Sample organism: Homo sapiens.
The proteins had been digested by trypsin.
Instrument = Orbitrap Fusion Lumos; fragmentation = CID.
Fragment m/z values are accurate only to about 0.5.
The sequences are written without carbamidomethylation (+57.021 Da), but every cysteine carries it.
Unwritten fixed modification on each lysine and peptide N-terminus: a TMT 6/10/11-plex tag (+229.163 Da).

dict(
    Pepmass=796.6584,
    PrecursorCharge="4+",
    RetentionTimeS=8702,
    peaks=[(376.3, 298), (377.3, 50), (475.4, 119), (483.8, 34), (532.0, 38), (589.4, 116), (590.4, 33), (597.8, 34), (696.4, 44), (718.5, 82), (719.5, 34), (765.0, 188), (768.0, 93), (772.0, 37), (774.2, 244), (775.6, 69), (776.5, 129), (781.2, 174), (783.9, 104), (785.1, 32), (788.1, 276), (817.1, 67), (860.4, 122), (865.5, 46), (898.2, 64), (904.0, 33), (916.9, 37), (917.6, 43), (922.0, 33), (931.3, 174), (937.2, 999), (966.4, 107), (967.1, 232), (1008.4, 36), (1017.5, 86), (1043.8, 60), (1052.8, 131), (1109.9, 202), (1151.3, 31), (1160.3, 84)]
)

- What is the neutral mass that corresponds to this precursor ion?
  A neutral mass of 3182.604 Da follows from (m/z − 1.00728) × 4.

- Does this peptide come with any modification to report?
  Yes: oxidation on M21.

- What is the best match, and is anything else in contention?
  1) DGQMLPGEDEPLHALVTANTM(+15.99)ENVK 99%

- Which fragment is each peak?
  y1 at 376.3 | y1 M+1 at 377.3 | y2 at 475.4 | y6^2 at 483.8 | y3 at 589.4 | y3 M+1 at 590.4 | y4 at 718.5 | y4 M+1 at 719.5 | b14^2 at 860.4 | y5 at 865.5 | b15^2 at 916.9 | b24^3 at 937.2 | y6 or b16^2 at 966.4 | b17^2 at 1017.5 | b18^2 at 1052.8 | b19^2 at 1109.9 | b20^2 at 1160.3

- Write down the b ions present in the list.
  b14, b15, b17, b18, b19, b20 and b24.

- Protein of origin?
  Splicing factor 1 (SF1, Q15637), residues 192 to 216.

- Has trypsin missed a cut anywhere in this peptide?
  None present.